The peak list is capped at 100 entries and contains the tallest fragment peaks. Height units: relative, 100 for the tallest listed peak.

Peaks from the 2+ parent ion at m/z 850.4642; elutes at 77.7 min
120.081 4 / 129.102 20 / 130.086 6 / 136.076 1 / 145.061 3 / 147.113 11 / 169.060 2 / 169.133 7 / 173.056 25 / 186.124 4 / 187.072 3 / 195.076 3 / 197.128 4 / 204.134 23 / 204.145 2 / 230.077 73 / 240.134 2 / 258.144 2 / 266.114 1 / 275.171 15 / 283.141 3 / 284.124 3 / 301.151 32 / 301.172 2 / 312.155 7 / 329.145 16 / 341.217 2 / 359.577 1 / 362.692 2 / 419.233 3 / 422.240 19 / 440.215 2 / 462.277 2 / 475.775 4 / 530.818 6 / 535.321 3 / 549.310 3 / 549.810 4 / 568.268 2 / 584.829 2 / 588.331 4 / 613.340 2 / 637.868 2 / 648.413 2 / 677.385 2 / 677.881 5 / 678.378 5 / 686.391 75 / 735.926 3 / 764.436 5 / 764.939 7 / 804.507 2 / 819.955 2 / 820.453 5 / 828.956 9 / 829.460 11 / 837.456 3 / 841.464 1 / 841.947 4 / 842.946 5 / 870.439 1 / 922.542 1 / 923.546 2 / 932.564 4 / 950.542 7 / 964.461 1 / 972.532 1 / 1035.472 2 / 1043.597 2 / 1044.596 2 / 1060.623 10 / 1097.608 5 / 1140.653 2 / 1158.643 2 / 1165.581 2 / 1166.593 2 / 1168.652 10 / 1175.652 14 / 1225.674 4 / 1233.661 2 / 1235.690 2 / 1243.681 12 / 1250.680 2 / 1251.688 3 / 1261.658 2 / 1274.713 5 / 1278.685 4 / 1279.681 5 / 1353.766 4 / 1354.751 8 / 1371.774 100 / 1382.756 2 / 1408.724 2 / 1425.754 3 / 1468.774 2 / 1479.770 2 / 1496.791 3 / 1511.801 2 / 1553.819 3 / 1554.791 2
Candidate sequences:
1. [Carbamyl]-EGVPVDQQRLIFAGK (fairly confident)
Modified residues: carbamylation on the N-terminus
Precursor mass error: +5.0 ppm
Matched intensity: 80%
Bond coverage: 14 of 14
Neutral mass: 1698.914 Da
Residues the ladder does not order: none
Fragment ions:
immonium F: 120.081
y1-H2O: 129.102
y1-NH3: 130.086
a1: 145.061
y1: 147.113
int. VP-CO: 169.133
b1: 173.056
y2-H2O: 186.124
int. VP: 197.128
y2: 204.134
b2: 230.077
y3-NH3: 258.144
y3: 275.171
a3: 301.151
int. PVD: 312.155
b3: 329.145
y4: 422.240
int. PVDQ: 440.215
y9++: 530.818
y5: 535.321
int. PVDQQ: 568.268
y10++: 588.331
y11++: 637.868
y6: 648.413
y12-H2O++: 677.385
y12-NH3++: 677.881
y12-NH3++ isotope: 678.378
y12++: 686.391
y13++: 735.926
y14++: 764.436
y14++ isotope: 764.939
y7: 804.507
precursor-H2O++: 841.464
precursor-NH3++: 841.947
y8: 932.564
b9-NH3: 1035.472
y9-NH3: 1043.597
y9-NH3 isotope: 1044.596
y9: 1060.623
b10: 1165.581
b10 isotope: 1166.593
y10: 1175.652
a11: 1250.680
b11-NH3: 1261.658
y11: 1274.713
b11: 1278.685
b11 isotope: 1279.681
y12-H2O: 1353.766
y12-NH3: 1354.751
y12: 1371.774
b12-NH3: 1408.724
b12: 1425.754
b13-NH3: 1479.770
b13: 1496.791
b14: 1553.819

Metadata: Proteins were subjected to digestion with trypsin. Tandem mass spectra were obtained on Orbitrap Exploris 480 by means of HCD fragmentation.